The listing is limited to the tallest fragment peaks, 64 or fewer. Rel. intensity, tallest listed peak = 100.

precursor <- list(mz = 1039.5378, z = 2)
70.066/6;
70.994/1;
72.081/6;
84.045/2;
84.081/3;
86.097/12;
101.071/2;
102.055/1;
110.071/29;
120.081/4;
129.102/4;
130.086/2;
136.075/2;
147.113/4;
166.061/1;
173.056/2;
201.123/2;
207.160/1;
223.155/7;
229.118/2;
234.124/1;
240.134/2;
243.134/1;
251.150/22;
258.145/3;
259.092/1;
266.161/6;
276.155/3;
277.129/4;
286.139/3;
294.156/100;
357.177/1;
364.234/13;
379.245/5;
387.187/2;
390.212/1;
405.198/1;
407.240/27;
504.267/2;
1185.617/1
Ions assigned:
- y1, 147.11
- y2, 276.16
- y3, 405.20
- y4, 504.27
- b2, 294.16
- b3, 407.24
- y1-17, 130.09
- y2-18, 258.15
- y3-18, 387.19
- b11-18, 1185.62
- a1, 129.10
- a2, 266.16
- a3, 379.25
- int SI, 201.12
- int HL-28, 223.16
- int EV, 229.12
- int IE, 243.13
- int HL, 251.15
- int EE, 259.09
- imm(P), 70.07
- imm(V), 72.08
- imm(E-18), 84.05
- imm(K-17), 84.08
- imm(L/I), 86.10
- imm(E), 102.06
- imm(H), 110.07
Shortlist:
#1 [Carbamyl]-LHLPADDVVSIIEEVEEK, probability 0.35

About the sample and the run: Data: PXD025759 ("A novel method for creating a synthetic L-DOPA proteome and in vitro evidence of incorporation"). Taxon: Homo sapiens. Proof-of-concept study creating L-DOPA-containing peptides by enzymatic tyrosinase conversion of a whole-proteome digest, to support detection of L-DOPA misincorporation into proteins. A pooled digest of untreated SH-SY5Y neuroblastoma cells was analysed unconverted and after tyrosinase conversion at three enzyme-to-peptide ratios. The protease used was trypsin. Spectrometer: Q Exactive.